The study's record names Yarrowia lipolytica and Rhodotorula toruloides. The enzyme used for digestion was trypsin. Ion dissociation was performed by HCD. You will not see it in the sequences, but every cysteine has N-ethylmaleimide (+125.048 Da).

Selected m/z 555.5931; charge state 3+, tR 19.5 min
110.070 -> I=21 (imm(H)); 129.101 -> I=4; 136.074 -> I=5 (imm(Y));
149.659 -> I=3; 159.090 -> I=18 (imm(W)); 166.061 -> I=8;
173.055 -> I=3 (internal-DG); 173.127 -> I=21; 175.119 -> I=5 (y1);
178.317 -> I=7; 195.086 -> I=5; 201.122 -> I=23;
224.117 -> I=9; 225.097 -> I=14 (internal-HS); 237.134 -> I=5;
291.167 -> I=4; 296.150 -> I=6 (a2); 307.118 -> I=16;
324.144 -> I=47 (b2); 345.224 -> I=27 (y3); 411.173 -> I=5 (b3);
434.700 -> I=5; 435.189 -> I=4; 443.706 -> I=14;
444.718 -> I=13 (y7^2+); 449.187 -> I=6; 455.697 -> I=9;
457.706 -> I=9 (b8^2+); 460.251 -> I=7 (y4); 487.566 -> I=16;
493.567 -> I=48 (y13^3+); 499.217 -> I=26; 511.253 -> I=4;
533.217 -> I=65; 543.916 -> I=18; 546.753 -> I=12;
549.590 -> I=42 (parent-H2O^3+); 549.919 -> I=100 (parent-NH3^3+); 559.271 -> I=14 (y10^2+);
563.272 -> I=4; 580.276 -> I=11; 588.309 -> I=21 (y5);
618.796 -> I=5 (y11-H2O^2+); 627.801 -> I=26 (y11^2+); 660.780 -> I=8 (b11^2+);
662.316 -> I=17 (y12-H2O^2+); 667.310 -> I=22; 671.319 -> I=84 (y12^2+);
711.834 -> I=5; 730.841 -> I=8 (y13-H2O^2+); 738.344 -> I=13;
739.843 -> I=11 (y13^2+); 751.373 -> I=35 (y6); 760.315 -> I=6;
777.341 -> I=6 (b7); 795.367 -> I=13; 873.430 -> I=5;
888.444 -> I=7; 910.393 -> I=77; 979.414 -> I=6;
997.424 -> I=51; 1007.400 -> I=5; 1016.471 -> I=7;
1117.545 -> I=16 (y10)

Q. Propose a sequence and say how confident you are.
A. {"WHSHTGAHYQDGLR": "very strong"}